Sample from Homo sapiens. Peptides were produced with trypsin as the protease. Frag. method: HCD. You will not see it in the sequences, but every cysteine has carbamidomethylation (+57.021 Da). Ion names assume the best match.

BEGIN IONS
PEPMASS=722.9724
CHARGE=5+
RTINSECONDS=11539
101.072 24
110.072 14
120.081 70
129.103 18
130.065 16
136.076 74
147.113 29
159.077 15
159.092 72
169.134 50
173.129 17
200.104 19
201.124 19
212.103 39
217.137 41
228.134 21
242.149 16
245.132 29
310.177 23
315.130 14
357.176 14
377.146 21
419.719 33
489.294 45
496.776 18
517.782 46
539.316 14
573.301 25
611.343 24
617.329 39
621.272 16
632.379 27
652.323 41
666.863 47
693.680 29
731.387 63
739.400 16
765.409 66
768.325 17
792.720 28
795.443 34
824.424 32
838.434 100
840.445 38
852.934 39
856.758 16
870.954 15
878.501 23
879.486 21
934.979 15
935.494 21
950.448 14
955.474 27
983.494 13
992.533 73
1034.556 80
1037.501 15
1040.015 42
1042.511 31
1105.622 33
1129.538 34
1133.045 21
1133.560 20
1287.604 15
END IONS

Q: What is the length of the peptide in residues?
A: 32 residues in total.

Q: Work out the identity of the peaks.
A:
y(1): 147.11
y(3): 489.29
y(6): 838.43
y(6)++: 419.72
y(8): 1034.56
y(8)++: 517.78
y(10)++: 617.33
y(11)++: 666.86
y(13)++: 824.42
y(14)++: 852.93
y(17)++: 1040.02
y(17)+++: 693.68
y(19)++: 1133.05
b(2): 245.13
b(6): 652.32
b(7): 765.41
b(8): 878.50
b(10): 992.53
b(10)++: 496.78
b(11): 1105.62
y(1)-H2O: 129.10
y(9)-NH3++: 573.30
a(2): 217.14
QA internal: 200.10
PN internal: 212.10
LGG internal: 228.13
IQ internal: 242.15
QDA internal: 315.13
IQD internal: 357.18
immonium Q: 101.07
immonium H: 110.07
immonium Y: 136.08
immonium W: 159.09

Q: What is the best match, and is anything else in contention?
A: LMHQAALLGGLIQDAPNYGWEVAQPVPHDWRK (99%)
Likely interfering peptide: LMFNDFLSASSDTQTSLYK (3+, m/z 723.35): y(2) 310.18, y(5) 611.34, b(5) 621.27, y(6) 739.40, y(7) 840.45, y(8) 955.47, y(9) 1042.51, y(10) 1129.54, y(12) 1287.60